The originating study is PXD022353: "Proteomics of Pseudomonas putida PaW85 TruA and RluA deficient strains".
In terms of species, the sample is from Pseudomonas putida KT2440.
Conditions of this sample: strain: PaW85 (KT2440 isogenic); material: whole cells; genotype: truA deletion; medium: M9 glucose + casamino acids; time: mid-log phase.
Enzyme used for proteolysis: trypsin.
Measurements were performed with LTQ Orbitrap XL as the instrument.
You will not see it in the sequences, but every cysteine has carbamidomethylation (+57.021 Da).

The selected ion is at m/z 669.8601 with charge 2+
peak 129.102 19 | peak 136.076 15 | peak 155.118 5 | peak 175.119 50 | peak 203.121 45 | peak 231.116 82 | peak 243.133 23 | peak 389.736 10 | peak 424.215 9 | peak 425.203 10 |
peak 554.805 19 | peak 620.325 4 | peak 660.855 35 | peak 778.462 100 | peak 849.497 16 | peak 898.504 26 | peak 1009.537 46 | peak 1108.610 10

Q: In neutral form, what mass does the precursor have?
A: The neutral mass is 1337.706 Da, from (m/z − 1.00728) × 2.

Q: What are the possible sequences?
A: VMVCAPGLAHKR (prob. 99%)

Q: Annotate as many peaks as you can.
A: y1 (175.119); a2 (203.121); b2 (231.116); y7(2+) (389.736); y10(2+) (554.805); y11(2+) (620.325); p-H2O(2+) (660.855); y7 (778.462); y8 (849.497); y9 (1009.537); y10 (1108.610)

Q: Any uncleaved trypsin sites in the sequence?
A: Missed cleavages: 1; C-terminal to K11.

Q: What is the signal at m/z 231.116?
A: m/z: 231.116 | Ion: b2 | Description: the first 2 residues (VM), charge 1+

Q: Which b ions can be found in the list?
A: b2.